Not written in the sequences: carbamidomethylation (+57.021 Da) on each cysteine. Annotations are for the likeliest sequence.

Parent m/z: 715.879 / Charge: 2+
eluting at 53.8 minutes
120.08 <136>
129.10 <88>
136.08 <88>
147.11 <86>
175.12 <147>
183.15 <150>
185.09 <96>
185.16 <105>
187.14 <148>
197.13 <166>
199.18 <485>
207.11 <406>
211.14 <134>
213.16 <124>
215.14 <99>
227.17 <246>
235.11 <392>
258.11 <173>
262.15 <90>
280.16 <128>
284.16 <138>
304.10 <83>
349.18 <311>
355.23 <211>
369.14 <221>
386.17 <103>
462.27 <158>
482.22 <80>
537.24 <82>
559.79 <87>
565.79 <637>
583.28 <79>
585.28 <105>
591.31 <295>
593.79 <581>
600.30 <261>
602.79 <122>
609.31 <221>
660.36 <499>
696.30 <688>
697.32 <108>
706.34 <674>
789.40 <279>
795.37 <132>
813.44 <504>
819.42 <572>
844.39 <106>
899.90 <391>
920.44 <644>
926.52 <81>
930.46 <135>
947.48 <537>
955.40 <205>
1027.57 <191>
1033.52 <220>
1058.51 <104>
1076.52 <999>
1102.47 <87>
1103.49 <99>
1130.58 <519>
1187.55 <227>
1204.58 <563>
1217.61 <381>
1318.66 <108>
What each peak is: y(1)+ at 175.12, y(2)+ at 262.15, y(3)+ at 349.18, y(4)+ at 462.27, y(5)+ at 591.31, y(6)+ at 706.34, y(7)+ at 819.42, y(8)+ at 947.48, y(9)+ at 1076.52, y(10)+ at 1204.58, y(10)++ at 602.79, b(2)+ at 227.17, b(3)+ at 355.23, y(8)-NH3+ at 930.46, y(9)-H2O+ at 1058.51, y(10)-NH3+ at 1187.55, y(10)-H2O++ at 593.79, a(2)+ at 199.18, int(QEQ) at 386.17
Matches:
1. LLQEQLDEISSR 99%
Elemental formula: C60H103N17O23
Calculated mass: 1429.7413 Da
Share of listed intensity explained: 40%
Backbone bonds with an ion: 10 of 11

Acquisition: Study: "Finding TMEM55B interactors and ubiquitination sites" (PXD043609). Species: Homo sapiens. Recorded for this sample: strain: U2OS; material: cells; genotype: overexpression of TMEM55B-GFP; extract: GFP immunoprecipitation, gel bands. Enzymatic digestion was performed using trypsin. For these measurements the instrument was Orbitrap Fusion Lumos and fragmentation was done by HCD.